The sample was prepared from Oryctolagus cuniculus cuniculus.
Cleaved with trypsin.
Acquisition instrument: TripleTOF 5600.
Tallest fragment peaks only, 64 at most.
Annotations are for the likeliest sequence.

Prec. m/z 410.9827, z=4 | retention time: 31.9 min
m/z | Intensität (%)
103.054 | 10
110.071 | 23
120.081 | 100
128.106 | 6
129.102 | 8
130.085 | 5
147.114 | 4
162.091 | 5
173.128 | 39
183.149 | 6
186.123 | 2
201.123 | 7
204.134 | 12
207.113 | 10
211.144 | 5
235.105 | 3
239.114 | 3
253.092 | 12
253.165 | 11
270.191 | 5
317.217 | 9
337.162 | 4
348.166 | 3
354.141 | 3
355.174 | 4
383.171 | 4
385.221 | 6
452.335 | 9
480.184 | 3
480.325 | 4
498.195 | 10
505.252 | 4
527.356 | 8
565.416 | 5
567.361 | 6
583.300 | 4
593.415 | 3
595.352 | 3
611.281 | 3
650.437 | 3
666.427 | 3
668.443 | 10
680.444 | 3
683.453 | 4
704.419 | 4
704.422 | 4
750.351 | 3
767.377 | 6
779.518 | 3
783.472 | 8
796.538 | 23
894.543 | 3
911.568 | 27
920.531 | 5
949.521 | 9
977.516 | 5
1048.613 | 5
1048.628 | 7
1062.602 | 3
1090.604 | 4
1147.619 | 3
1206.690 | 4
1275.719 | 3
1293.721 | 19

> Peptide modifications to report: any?
None.

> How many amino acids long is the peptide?
The peptide has 15 residues.

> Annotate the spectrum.
110.071 is imm H; 120.081 is imm F; 129.102 is y1-H2O; 130.085 is y1-NH3; 147.114 is y1; 173.128 is SI-CO internal; 183.149 is PI-CO internal; 186.123 is y2-H2O; 201.123 is SI internal; 204.134 is y2; 207.113 is a2; 211.144 is PI internal; 235.105 is b2; 239.114 is TH internal; 253.092 is HD internal; 270.191 is LR internal; 317.217 is y3; 354.141 is THD internal; 385.221 is DLR internal; 480.325 is LRPI internal; 527.356 is y5; 666.427 is y6-NH3; 683.453 is y6; 779.518 is y7-NH3; 796.538 is y7; 894.543 is y8-NH3; 911.568 is y8; 1048.628 is y9; 1206.690 is y11; 1275.719 is y12-H2O; 1293.721 is y12

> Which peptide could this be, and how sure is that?
FSISGTHDLRPILGK, near certain, 99%

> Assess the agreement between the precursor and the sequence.
Taking 410.9834 as the calculated m/z, the error equals -1.8 ppm.

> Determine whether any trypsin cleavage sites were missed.
Count: 0.